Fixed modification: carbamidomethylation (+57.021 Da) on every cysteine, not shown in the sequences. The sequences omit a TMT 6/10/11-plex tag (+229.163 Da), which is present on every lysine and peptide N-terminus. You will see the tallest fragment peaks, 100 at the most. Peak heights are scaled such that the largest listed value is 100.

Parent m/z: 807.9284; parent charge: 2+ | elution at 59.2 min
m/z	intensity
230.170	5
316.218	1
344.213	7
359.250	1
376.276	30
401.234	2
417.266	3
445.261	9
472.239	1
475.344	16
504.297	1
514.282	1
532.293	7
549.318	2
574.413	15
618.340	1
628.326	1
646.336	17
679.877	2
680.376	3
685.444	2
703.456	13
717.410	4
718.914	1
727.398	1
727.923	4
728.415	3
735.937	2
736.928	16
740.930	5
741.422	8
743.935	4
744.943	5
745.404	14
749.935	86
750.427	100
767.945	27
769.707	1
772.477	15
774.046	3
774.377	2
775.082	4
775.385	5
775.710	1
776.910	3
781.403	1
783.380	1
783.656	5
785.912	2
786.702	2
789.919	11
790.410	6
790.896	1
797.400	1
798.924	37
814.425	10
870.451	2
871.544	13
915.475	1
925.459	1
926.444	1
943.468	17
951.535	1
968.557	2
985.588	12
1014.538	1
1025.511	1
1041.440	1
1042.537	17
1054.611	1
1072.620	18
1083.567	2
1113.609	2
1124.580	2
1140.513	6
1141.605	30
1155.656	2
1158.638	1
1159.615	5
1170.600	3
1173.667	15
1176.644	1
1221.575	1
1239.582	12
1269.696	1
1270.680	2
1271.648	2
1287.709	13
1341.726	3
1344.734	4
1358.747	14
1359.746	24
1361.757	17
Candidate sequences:
* NTSNVS[Phospho]EVVK	high
Modifications: phosphorylation on S6 | Calculated mass: 1613.8431 Da | Backbone bonds with an ion: 9 of 9 | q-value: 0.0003 | Organism: Plasmodium falciparum | Observed mass: 1613.842 Da
Peak identities: tag ion (230.17), a1 (316.22), b1 (344.21), y1-NH3 (359.25), y1 (376.28), a2 (417.27), b2 (445.26), y2 (475.34), a3 (504.30), b3-H2O (514.28), b3 (532.29), y3 (574.41), a4 (618.34), b4-H2O (628.33), b4 (646.34), y4-H2O (685.44), y4 (703.46), a5 (717.41), b5-H2O (727.40), b5 (745.40), y5-H3PO4 (772.48), p-H2O++ (798.92), b6-H3PO4 (814.43), y5 (870.45), y6-H3PO4 (871.54), b7-H3PO4 (943.47), y7-H3PO4 (985.59), b7 (1041.44), b8-H3PO4 (1042.54), y8-H3PO4 (1072.62), y7 (1083.57), b8 (1140.51), b9-H3PO4 (1141.61), y8 (1170.60), y9-H3PO4 (1173.67), b9-H2O (1221.58), b9 (1239.58), y9 (1271.65)

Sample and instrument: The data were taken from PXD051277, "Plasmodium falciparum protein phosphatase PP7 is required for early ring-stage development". Species: Plasmodium falciparum 3D7. Sample details: strain: 3D7 DiCre PP7-HA:loxP; material: schizonts (saponin-lysed parasite pellet); medium: RPMI 1640 with Albumax II in human erythrocytes; extract: SMOAC phosphopeptide enrichment, basic reversed-phase fractionation; tmt channels: vehicle (DMSO) vs rapamycin-induced PP7 disruption, 5 each; fraction: fraction 4. Proteolysis: trypsin. Measured on Orbitrap Eclipse (CID).